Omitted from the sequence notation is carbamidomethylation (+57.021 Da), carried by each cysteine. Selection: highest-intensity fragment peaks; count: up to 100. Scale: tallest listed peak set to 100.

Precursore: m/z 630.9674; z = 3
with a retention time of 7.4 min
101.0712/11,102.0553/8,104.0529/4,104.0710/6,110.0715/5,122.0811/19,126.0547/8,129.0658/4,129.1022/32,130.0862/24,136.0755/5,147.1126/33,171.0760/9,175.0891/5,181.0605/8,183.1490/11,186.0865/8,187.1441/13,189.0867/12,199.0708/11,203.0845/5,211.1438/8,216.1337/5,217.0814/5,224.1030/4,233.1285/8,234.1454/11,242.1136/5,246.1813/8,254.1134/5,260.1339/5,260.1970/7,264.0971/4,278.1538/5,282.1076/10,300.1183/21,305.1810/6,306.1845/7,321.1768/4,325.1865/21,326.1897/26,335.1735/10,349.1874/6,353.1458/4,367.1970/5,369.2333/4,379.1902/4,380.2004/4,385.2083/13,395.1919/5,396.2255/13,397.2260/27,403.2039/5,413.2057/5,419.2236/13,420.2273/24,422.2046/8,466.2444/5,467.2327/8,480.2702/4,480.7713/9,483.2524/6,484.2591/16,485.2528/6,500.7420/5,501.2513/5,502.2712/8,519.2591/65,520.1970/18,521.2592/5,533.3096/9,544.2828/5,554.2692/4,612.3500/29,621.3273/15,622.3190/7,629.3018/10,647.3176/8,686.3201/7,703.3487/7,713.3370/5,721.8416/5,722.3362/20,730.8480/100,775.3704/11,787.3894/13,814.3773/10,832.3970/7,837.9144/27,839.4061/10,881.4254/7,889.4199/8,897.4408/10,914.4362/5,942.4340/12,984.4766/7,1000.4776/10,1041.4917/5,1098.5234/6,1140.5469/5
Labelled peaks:
147.11: y_1 +K
278.15: y_2 +M
335.17: y_3 +G
422.20: y_4 +S
519.26: y_5 +P
260.13: y_5 2+
647.32: y_6 +Q
775.37: y_7 +Q
832.40: y_8 +G
889.42: y_9 +G
730.85: y_15 2+
787.39: y_16 2+ +L
837.91: y_17 2+ +T
881.43: y_18 2+ +S
217.08: b_2 +ES
129.10: y_1-H2O
130.09: y_1-NH3
501.25: y_5-H2O
629.30: y_6-H2O
379.19: y_7-H2O 2+
721.84: y_15-H2O 2+
722.34: y_15-NH3 2+
199.07: b_2-H2O
300.12: b_3-H2O
413.21: b_4-H2O
897.44: b_9-H2O
984.48: b_10-H2O
1041.49: b_11-H2O
1098.52: b_12-H2O
102.06: a_1
189.09: a_2
183.15: int. LP-CO
186.09: int. GQ
211.14: int. LP
224.10: int. PSG-H2O
242.11: int. PSG
101.07: Imm-Q
104.05: Imm-M
Top candidate: ESTLPRSGSSGGQQPSGMK
Confidence: fairly high, 90%
Chemical formula: C75H127N25O30S; Precursor mass error: -5.2 ppm; Intensity explained: 49%; Neutral mass: 1889.880 Da; Order taken from the database: P5-S10

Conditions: Origin (species): Homo sapiens. Conditions of this sample: method: Q Exactive, LC-MS/MS. The protein sample was treated with trypsin for digestion. Fragmentation: HCD.